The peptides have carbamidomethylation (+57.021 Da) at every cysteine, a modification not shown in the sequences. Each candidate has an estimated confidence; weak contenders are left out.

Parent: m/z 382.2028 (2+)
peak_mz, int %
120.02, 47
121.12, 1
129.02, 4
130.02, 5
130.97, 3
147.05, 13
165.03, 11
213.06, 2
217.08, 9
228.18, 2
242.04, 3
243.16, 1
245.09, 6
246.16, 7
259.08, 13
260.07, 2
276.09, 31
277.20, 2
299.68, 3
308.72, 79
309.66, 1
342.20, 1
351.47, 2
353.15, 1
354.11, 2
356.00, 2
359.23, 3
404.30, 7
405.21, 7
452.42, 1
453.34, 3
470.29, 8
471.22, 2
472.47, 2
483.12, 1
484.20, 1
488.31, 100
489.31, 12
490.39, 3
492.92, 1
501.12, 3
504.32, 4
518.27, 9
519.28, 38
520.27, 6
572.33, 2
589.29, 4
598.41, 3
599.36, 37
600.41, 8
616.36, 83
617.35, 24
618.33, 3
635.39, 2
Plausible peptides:
1. FPDGSIK (0.99)
Modifications: none
Precursor error: -0.2 ppm
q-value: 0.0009
Ions assigned: 130.02 -> y1-17 | 147.05 -> y1 | 217.08 -> a2 | 245.09 -> b2 | 308.72 -> y6^2 | 404.30 -> y4 | 504.32 -> b5 | 519.28 -> y5 | 520.27 -> y5 13C | 589.29 -> a6 | 598.41 -> y6-18 | 599.36 -> y6-17 or b6-18 | 616.36 -> y6 | 617.35 -> b6 | 618.33 -> b6 13C

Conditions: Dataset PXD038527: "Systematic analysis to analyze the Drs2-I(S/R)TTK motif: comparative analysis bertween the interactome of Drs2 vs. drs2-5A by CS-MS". The sample material stems from Saccharomyces cerevisiae. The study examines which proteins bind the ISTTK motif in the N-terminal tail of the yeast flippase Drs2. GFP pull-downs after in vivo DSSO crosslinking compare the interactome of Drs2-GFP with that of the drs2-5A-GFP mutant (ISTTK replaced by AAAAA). Sample details: material: cells; treatment: DSSO crosslinking 2.5 mM; extract: GFP-Trap pull-down. enzyme=trypsin. Note that the data were acquired on LTQ Orbitrap Velos with CID fragmentation. MS2 resolution: low (0.5 m/z tolerance).